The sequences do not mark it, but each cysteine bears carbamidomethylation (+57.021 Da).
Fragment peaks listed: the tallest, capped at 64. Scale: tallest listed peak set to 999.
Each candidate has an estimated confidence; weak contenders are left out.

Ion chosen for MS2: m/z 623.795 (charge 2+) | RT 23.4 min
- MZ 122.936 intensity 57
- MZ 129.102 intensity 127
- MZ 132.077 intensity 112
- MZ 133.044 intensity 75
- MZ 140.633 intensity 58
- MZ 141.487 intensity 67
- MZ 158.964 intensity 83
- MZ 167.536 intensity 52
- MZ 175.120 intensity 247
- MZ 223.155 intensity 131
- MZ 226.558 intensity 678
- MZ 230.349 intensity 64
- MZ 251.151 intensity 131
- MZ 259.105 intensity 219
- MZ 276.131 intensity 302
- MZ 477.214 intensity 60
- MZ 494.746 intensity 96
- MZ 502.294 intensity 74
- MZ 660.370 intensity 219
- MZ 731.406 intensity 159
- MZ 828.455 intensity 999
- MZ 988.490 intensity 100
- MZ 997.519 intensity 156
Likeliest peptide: SGNCPAGTIVDR 99%
Modified residues: only the fixed ones; Chemical formula: C49H83N17O19S; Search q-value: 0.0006; Observed mass: 1245.575 Da
Assigned peaks: 828.46 -> y8 | 175.12 -> y1 | 660.37 -> y6 | 259.11 -> b3 | 731.41 -> y7 | 988.49 -> y9 | 494.75 -> y9^2 | 133.04 -> immonium C(cam) | 502.29 -> y4

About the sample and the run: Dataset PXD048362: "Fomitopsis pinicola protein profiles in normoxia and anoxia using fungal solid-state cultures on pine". Taxonomy: Fomitopsis pinicola. Digestion of the proteins employed trypsin. The data come from Orbitrap Exploris 480.